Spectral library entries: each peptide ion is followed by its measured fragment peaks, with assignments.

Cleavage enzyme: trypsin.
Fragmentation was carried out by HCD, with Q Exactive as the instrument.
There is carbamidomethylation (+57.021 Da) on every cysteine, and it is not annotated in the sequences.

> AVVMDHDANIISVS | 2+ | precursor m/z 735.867
183.113[5]
187.108[23] y2-H2O+
192.816[3]
205.118[5] y2+
226.156[4]
244.166[32]
253.093[5] int DH
262.259[3]
270.181[6] b3+
278.300[3]
301.096[5]
307.566[3]
319.109[8]
401.656[4]
435.936[4]
438.175[4] int HDAN
466.177[6]
499.164[4] int MDHD
551.258[5]
553.198[6]
587.346[4]
598.231[6]
615.113[4]
625.312[5] a6+
653.310[15] b6+
669.270[5]
684.244[7]
718.396[18]
768.335[24] b7+
769.327[6]
783.307[21]
839.368[25] b8+
897.407[4]
908.391[5]
925.426[14]
935.418[8]
953.415[100] b9+
987.966[4]
1021.469[5]
1038.503[6] a10+
1062.692[4]
1066.494[52] b10+
1078.484[5]
1248.616[7] b12-H2O+
Estimated confidence: confident

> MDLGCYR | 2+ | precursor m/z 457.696
185.148[3]
185.165[84]
199.143[2]
201.069[22]
201.123[24]
206.092[9]
213.160[45]
218.060[5]
219.080[15] a2+
223.107[4]
224.209[2]
226.118[2]
229.119[18]
231.098[4]
241.082[2]
247.075[24] b2+
252.099[3]
253.388[2]
262.142[3]
268.141[7]
269.124[5]
273.121[3]
286.147[19]
296.107[10]
299.173[3]
315.237[2]
321.157[24] y2-NH3+
322.188[6]
324.502[2]
331.145[5] int LGC
338.183[9] y2+
355.157[2]
382.210[3]
397.211[2]
446.260[3]
455.694[2]
464.227[2]
473.220[3]
473.284[69]
481.188[5] y3-NH3+
482.250[4]
498.214[11] y3+
538.208[12] y4-NH3+
543.311[8]
555.234[72] y4+
584.317[12]
585.310[3]
602.326[69]
668.319[78] y5+
687.378[3]
701.395[100]
765.335[4] y6-H2O+
783.344[44] y6+
814.481[23]
815.471[4]
Estimated confidence: confident

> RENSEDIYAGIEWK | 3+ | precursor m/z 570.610
185.129[1]
201.124[8] int DI-CO
207.112[4]
213.099[2]
229.119[2] int DI
235.108[4] b4-H2O++
241.131[1]
243.133[1] int IE
251.103[1]
268.166[1]
283.144[2]
288.170[4]
292.128[3] int YAG
296.162[2]
298.121[1]
298.155[2]
300.156[6] int GIE
316.166[4] y2-NH3+
333.193[18] y2+
354.167[1]
371.193[2] int AGIE
377.220[1]
400.194[2] b3+
401.215[2]
423.235[3]
442.202[1]
444.225[10] y3-H2O+
450.169[1]
457.275[1]
459.231[1] a4+
462.238[2] y3+
469.216[4] b4-H2O+
483.701[1]
487.226[4] b4+
506.708[2]
512.247[1]
529.282[2]
557.275[1]
575.318[1] y4+
582.360[4]
583.364[5]
588.275[5] a5+
599.238[1] b5-NH3+
611.280[2]
616.268[8] b5+
632.341[16] y5+
659.309[8]
703.384[12] y6+
713.283[2] b6-H2O+
714.264[7] b6-NH3+
731.297[100] b6+
757.417[2]
844.380[18] b7+
866.433[6] y7+
979.449[2] a8+
1007.439[4] b8+
Estimated confidence: confident